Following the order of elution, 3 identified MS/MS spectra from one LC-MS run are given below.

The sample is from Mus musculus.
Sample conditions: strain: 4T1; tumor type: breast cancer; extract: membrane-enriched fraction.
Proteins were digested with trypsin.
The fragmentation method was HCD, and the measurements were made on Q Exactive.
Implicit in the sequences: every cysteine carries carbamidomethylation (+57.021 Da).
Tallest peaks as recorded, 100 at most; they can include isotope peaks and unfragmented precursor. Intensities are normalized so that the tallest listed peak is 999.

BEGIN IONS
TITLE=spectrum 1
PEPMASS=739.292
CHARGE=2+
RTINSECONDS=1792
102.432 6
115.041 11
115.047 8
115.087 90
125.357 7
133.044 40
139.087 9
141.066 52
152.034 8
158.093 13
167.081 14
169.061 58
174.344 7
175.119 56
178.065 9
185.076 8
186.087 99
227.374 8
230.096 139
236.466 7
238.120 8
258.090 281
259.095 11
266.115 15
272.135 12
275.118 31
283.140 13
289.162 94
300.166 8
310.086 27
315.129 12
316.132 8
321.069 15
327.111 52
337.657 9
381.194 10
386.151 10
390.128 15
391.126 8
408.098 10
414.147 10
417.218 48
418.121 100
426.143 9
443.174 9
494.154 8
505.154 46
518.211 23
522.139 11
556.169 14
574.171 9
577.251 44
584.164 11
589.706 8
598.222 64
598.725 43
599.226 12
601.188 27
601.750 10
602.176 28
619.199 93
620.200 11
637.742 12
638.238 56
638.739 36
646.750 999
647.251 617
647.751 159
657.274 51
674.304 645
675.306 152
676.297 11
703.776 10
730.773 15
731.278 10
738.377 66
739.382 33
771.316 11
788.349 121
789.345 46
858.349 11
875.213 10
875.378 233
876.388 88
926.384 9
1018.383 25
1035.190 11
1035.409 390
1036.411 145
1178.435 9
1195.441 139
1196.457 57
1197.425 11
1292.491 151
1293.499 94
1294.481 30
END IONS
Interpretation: ANPCCSNPCQNR - very high, 99%
Annotated peaks: 175.12 is y1 | 289.16 is y2 | 417.22 is y3 | 577.25 is y4 | 674.30 is y5 | 788.35 is y6 | 875.38 is y7 | 1035.41 is y8 | 518.21 is y8++ | 1195.44 is y9 | 598.22 is y9++ | 1292.49 is y10 | 646.75 is y10++ | 703.78 is y11++ | 186.09 is b2 | 283.14 is b3 | 443.17 is b4 | 272.14 is y2-NH3 | 657.27 is y5-NH3 | 771.32 is y6-NH3 | 858.35 is y7-NH3 | 1018.38 is y8-NH3 | 589.71 is y9-NH3++ | 637.74 is y10-H2O++ | 638.24 is y10-NH3++ | 169.06 is b2-NH3 | 266.12 is b3-NH3 | 426.14 is b4-NH3 | 158.09 is a2 | 730.77 is parent-NH3++ | 230.10 is internal PC-CO | 258.09 is internal PC | 321.07 is internal CC | 386.15 is internal PCQ | 408.10 is internal CCS | 418.12 is internal PCC | 505.15 is internal PCCS | 619.20 is internal PCCSN | 133.04 is immonium C(cam) | 259.10 is internal PC 13C | 598.73 is y9++ 13C | 599.23 is y9++ 13C2 | 620.20 is internal PCCSN 13C | 638.74 is y10-NH3++ 13C | 647.25 is y10++ 13C | 647.75 is y10++ 13C2 | 675.31 is y5 13C | 731.28 is parent-NH3++ 13C | 789.35 is y6 13C | 876.39 is y7 13C | 1036.41 is y8 13C | 1293.50 is y10 13C

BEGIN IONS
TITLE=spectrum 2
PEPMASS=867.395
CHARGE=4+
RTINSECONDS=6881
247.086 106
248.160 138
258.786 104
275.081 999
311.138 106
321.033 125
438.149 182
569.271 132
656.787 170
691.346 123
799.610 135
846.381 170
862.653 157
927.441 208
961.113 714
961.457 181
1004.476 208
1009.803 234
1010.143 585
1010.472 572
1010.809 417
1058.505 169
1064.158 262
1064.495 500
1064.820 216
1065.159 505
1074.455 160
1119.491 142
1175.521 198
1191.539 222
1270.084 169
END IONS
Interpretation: NCYFTLEGVHEVFQEEGLHTSAYNFDETK with an M+2 precursor - high, 90%
Annotated peaks: 248.16 is y2 | 1074.46 is y9 | 1175.52 is y10 | 656.79 is y11++ | 846.38 is y22+++ | 1009.80 is y26+++ | 1064.16 is y27+++ | 275.08 is b2 | 438.15 is b3 | 247.09 is a2 | 311.14 is internal YF | 1010.14 is y26+++ 13C | 1010.47 is y26+++ 13C2 | 1010.81 is y26+++ 13C3 | 1064.50 is y27+++ 13C | 1064.82 is y27+++ 13C2 | 1065.16 is y27+++ 13C3

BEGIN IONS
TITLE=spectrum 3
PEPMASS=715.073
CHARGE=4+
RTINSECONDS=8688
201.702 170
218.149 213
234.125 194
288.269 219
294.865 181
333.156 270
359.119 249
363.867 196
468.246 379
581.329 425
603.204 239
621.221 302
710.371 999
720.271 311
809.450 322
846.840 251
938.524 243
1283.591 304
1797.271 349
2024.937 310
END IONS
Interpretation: FDENDVITCFANFETDEVELSYAK with an M+1 precursor - high, 90%
Annotated peaks: 218.15 is y2 | 468.25 is y4 | 581.33 is y5 | 710.37 is y6 | 809.45 is y7 | 1283.59 is y11 | 621.22 is b5 | 720.27 is b6 | 603.20 is b5-H2O | 333.16 is internal FAN | 359.12 is internal DEN